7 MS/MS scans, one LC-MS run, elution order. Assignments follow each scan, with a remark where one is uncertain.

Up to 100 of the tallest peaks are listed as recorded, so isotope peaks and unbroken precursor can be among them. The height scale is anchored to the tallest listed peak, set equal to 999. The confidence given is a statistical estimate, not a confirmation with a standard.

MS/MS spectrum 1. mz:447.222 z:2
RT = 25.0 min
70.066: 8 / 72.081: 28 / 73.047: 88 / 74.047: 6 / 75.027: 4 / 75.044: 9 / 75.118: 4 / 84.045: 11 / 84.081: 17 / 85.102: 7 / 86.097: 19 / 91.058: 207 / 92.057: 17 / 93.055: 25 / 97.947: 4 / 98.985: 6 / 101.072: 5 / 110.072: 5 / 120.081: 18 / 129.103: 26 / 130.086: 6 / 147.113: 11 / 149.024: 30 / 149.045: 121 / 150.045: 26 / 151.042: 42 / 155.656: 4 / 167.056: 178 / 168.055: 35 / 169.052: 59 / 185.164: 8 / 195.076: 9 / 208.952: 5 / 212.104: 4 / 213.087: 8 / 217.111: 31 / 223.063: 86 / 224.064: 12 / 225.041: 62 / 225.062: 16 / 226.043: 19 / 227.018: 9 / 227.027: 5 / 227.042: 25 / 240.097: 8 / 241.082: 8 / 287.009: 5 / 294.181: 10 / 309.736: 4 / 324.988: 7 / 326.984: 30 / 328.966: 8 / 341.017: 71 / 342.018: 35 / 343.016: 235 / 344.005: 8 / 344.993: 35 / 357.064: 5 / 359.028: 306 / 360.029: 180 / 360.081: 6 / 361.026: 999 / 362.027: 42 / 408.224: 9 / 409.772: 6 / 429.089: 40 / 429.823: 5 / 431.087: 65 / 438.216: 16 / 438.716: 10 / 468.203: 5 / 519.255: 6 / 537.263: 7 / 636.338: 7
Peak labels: 147.113: y1 +K | 294.181: y2 +F | 408.224: y3 +N | 537.263: y4 +E | 636.338: y5 +V | 129.103: y1-H2O | 130.086: y1-NH3 | 519.255: y4-H2O | 240.097: b2-H2O | 241.082: b2-NH3 | 468.203: b4-H2O | 101.072: a1 | 438.216: p-H2O++ | 72.081: immonium V | 84.045: immonium E-H2O | 84.081: immonium K-NH3 | 120.081: immonium F | 438.716: p-H2O++ 13C
Candidates:
1) QEVENFK | 0.60
2) anything else | 0.40

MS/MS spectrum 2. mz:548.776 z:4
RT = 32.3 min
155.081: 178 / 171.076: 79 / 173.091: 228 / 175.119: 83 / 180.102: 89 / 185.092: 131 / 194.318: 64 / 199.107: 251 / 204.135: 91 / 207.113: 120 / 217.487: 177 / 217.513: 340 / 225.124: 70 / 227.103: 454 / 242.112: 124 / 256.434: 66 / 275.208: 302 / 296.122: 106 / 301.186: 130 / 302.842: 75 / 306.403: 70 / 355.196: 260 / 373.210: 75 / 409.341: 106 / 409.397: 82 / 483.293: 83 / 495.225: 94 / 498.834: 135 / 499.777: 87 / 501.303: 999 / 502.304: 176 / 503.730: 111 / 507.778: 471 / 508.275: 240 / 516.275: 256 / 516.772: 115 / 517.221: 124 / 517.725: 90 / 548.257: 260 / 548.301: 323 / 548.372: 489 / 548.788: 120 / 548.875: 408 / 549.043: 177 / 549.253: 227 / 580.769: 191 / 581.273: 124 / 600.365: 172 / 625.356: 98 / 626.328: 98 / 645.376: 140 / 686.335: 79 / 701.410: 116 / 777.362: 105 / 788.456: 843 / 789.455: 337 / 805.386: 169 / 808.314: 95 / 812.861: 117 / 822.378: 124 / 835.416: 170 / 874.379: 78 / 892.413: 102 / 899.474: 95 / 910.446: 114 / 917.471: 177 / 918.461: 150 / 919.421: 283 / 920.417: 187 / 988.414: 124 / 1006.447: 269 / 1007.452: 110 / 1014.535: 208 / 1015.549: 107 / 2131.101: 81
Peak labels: 275.208: y2 +KK | 501.303: y4 +PE | 600.365: y5 +V | 701.410: y6 +T | 788.456: y7 +S | 1014.535: y9 +PE | 507.778: y9++ | 918.461: y17++ | 173.091: b2 +AT | 483.293: y4-H2O | 899.474: y8-H2O | 155.081: b2-H2O | 242.112: b3-H2O | 580.769: b12-H2O++ | 185.092: int. SP | 199.107: int. PE-CO | 227.103: int. PE | 355.196: int. PEK | 502.304: y4 13C | 508.275: y9++ 13C | 581.273: b12-H2O++ 13C | 789.455: y7 13C
Candidates:
1) ATSPPHLDGTSNPESTVPEKK | 0.90

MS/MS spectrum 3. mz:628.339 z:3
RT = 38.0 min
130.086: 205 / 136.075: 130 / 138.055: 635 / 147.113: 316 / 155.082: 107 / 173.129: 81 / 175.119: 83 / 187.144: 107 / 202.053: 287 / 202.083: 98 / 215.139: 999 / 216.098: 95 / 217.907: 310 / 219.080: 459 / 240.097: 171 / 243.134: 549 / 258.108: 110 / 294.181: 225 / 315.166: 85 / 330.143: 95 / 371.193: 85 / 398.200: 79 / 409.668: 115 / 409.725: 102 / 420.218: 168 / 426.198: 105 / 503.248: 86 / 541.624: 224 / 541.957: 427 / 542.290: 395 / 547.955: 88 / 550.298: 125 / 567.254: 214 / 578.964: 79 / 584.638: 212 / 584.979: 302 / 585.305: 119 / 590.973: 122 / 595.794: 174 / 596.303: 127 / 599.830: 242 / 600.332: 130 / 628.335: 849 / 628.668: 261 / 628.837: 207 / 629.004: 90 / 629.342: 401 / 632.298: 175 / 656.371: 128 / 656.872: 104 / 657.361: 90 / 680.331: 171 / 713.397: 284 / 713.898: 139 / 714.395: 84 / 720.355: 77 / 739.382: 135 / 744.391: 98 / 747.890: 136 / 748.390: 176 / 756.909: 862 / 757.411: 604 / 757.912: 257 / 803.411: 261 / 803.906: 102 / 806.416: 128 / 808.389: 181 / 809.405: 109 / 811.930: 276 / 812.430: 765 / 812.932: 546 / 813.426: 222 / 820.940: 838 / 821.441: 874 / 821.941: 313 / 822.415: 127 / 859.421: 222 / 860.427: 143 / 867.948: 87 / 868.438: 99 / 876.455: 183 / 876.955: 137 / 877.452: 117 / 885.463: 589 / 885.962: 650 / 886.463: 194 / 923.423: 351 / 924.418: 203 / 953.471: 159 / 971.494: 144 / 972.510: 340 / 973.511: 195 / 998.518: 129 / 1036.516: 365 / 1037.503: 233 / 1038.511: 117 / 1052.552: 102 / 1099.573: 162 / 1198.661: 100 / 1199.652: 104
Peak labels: 147.113: y1 +K | 294.181: y2 +F | 315.166: y5++ +TAY | 971.494: y8 +ERG | 1099.573: y9 +K | 550.298: y9++ | 1198.661: y10 +V | 599.830: y10++ | 656.371: y11++ +I | 713.397: y12++ +N | 756.909: y13++ +S | 820.940: y14++ +Q | 885.463: y15++ +E | 243.134: b2 +LE | 371.193: b3 +Q | 130.086: y1-NH3 | 953.471: y8-H2O | 748.390: y13-NH3++ | 811.930: y14-H2O++ | 812.430: y14-NH3++ | 876.455: y15-H2O++ | 215.139: a2 | 628.335: p+++ | 202.083: int. SN | 216.098: int. QS | 240.097: int. EQ-H2O | 258.108: int. EQ | 330.143: int. QSN | 136.075: immonium Y | 600.332: y10++ 13C | 628.668: p+++ 13C | 629.004: p+++ 13C2 | 656.872: y11++ 13C | 713.898: y12++ 13C | 714.395: y12++ 13C2 | 757.411: y13++ 13C | 757.912: y13++ 13C2 | 812.932: y14-NH3++ 13C | 821.441: y14++ 13C | 821.941: y14++ 13C2 | 876.955: y15-H2O++ 13C | 877.452: y15-H2O++ 13C2 | 885.962: y15++ 13C | 886.463: y15++ 13C2
Candidates:
1) LEQSNIVKERGTAYFK | 0.99

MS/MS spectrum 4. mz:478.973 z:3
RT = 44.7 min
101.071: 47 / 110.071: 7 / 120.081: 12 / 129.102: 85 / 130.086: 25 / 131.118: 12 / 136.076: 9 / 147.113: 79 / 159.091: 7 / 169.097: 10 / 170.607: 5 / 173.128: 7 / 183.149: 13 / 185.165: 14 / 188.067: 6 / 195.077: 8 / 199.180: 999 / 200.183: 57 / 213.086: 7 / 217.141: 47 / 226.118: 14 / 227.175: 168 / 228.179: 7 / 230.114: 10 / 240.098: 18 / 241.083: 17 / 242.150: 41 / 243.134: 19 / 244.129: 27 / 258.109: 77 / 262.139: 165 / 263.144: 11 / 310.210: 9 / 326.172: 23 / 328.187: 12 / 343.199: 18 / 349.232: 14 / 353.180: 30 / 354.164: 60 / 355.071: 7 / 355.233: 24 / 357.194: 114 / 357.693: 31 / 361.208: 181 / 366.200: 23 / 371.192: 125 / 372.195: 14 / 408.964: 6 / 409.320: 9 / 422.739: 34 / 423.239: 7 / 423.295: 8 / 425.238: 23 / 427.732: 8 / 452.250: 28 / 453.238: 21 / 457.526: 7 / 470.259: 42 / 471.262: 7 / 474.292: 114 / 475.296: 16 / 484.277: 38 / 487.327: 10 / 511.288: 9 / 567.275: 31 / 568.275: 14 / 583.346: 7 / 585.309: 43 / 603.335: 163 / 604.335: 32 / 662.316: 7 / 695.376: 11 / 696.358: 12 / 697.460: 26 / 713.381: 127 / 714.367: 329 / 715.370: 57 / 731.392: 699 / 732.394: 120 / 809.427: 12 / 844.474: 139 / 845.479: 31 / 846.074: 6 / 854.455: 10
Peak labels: 147.113: y1 +K | 487.327: y4 +VLQ | 697.460: y6 +PL | 349.232: y6++ | 244.129: b2 +KD | 511.288: b5 +PAV | 129.102: y1-H2O | 130.086: y1-NH3 | 226.118: b2-H2O | 101.071: immonium Q
Candidates:
1) KDPAVKVPLVLQK | 0.90

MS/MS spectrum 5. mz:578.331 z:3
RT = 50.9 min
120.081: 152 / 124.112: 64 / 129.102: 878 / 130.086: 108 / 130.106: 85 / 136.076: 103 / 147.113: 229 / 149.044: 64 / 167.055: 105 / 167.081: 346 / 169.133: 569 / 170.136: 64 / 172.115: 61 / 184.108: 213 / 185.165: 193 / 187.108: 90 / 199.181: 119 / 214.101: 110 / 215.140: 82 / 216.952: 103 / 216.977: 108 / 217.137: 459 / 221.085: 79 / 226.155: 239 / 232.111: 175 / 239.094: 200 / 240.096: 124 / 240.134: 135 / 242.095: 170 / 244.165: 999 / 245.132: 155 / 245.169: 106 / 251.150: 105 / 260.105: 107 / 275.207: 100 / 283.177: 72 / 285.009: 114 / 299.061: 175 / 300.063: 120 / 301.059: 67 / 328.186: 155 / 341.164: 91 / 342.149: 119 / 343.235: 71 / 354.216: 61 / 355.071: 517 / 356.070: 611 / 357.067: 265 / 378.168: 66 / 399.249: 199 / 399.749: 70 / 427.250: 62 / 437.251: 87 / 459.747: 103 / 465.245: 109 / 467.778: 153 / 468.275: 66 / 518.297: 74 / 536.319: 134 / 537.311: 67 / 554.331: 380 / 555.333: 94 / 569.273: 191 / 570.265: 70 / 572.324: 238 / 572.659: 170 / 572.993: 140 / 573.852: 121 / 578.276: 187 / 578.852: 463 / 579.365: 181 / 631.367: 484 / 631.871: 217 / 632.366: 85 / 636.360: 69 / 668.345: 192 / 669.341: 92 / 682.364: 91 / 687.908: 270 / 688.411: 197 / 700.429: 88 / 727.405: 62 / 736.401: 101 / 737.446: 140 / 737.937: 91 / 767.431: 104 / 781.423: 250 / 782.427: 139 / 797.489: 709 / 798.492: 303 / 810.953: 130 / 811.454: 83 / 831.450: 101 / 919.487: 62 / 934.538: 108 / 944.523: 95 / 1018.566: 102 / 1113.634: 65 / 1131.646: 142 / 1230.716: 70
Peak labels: 147.113: y1 +K | 244.165: y2 +P | 343.235: y3 +V | 700.429: y7 | 797.489: y8 +P | 399.249: y8++ | 934.538: y9 +H | 467.778: y9++ | 573.852: y11++ +VL | 631.367: y12++ +D | 687.908: y13++ +I | 737.446: y14++ +V | 260.105: b2 +QM | 129.102: y1-H2O | 130.086: y1-NH3 | 226.155: y2-H2O | 427.250: y4-NH3 | 242.095: b2-H2O | 341.164: b3-H2O | 342.149: b3-NH3 | 569.273: b5-H2O | 570.265: b5-NH3 | 668.345: b6-H2O | 781.423: b7-H2O | 459.747: b8-H2O++ | 736.401: b14-H2O++ | 232.111: a2 | 572.324: p-H2O+++ | 283.177: int. PGK | 328.186: int. VID | 354.216: int. PGKA | 465.245: int. DVLH | 554.331: int. PGKATV | 130.106: y1-H2O 13C | 245.169: y2 13C | 399.749: y8++ 13C | 468.275: y9++ 13C | 555.333: int. PGKATV 13C | 572.659: p-H2O+++ 13C | 572.993: p-H2O+++ 13C2 | 631.871: y12++ 13C | 688.411: y13++ 13C | 782.427: b7-H2O 13C | 798.492: y8 13C
Candidates:
1) QMVIDVLHPGKATVPK | 0.99

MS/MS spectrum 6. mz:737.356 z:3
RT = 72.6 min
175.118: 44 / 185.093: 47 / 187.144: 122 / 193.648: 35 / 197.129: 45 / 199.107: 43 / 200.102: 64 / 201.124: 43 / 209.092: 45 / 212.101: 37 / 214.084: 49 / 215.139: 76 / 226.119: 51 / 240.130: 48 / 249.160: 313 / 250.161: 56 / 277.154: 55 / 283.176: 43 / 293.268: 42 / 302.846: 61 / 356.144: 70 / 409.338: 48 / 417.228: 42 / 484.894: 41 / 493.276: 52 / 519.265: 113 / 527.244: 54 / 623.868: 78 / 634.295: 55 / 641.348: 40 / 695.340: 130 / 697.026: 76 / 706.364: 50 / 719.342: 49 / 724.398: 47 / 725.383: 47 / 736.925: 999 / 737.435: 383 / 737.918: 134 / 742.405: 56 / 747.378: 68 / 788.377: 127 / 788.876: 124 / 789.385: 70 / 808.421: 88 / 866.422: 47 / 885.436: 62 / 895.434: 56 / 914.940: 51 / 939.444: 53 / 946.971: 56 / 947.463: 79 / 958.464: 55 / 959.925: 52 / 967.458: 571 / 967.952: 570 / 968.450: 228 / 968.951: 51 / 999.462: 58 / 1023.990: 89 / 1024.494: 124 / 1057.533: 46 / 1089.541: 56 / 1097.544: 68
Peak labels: 175.118: y1 +R | 519.265: y4 +SAW | 634.295: y5 +D | 747.378: y6 +L | 788.377: y13++ | 895.434: y15++ +VD | 967.458: y17++ +GS | 1023.990: y18++ +L | 277.154: b2 +YL | 958.464: y17-H2O++ | 249.160: a2 | 250.161: a2 13C | 788.876: y13++ 13C | 967.952: y17++ 13C | 968.450: y17++ 13C2 | 968.951: y17++ 13C3 | 1024.494: y18++ 13C
Candidates:
1) YLGSVDSRYSSTFLDSAWR | 0.90
Another precursor seems to contribute: QSKPVTTPEEIAQVATISANGDKDIGNIISDAM(ox)KK/5 at m/z 737.99, with 493.276: y4 | 695.340: y6 | 742.405: b7 | 808.421: y7 | 1097.544: b10

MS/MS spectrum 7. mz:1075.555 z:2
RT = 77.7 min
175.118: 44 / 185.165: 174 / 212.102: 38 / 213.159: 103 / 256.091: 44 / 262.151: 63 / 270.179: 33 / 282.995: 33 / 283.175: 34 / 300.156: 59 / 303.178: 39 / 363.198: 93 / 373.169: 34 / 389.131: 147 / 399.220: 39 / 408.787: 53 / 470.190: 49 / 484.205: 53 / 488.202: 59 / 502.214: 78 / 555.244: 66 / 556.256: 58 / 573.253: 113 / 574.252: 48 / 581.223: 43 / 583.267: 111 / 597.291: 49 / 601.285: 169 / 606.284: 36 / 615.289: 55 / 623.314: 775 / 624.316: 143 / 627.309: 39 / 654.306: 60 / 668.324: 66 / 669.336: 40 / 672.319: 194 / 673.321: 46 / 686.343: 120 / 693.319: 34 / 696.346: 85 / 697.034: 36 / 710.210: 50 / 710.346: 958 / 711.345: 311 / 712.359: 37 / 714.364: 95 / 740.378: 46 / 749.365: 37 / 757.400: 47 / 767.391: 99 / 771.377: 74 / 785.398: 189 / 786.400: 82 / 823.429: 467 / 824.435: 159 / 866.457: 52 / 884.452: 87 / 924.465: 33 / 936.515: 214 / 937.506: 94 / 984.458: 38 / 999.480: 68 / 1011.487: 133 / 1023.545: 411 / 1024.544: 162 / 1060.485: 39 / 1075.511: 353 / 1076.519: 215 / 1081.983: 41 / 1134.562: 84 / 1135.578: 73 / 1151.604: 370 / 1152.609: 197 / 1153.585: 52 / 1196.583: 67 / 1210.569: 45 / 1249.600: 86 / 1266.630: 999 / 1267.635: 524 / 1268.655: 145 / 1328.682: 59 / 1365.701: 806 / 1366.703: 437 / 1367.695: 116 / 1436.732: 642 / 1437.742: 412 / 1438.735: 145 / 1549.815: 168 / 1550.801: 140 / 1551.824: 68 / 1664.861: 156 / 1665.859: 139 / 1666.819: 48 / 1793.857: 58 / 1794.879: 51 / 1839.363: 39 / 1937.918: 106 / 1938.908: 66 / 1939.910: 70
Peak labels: 175.118: y1 +R | 262.151: y2 +S | 363.198: y3 +T | 623.314: y5 +PY | 710.346: y6 +S | 823.429: y7 +I | 936.515: y8 +I | 1023.545: y9 +S | 1151.604: y10 +Q | 1266.630: y11 +D | 1365.701: y12 +V | 1436.732: y13 +A | 1549.815: y14 +L | 1664.861: y15 +D | 1937.918: y18 +GSE | 213.159: b2 +LV | 270.179: b3 +G | 601.285: b6 +SED | 714.364: b7 +L | 785.398: b8 +A | 606.284: y5-NH3 | 693.319: y6-NH3 | 1134.562: y10-NH3 | 1249.600: y11-NH3 | 583.267: b6-H2O | 696.346: b7-H2O | 767.391: b8-H2O | 866.457: b9-H2O | 1196.583: b12-H2O | 185.165: a2 | 300.156: int. DLA | 373.169: int. VGSE | 389.131: int. GSED | 399.220: int. DLAV | 624.316: y5 13C | 711.345: y6 13C | 786.400: b8 13C | 824.435: y7 13C | 1024.544: y9 13C | 1152.609: y10 13C | 1267.635: y11 13C | 1366.703: y12 13C | 1367.695: y12 13C2 | 1437.742: y13 13C | 1438.735: y13 13C2 | 1665.859: y15 13C | 1938.908: y18 13C | 1939.910: y18 13C2
Candidates:
1) LVGSEDLAVDQSIISPYTSR | 0.99

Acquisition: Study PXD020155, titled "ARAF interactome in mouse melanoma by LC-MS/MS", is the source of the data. Taxon: Mus musculus. The peptides result from digestion with trypsin. Spectra from Q Exactive HF-X, fragmentation method HCD.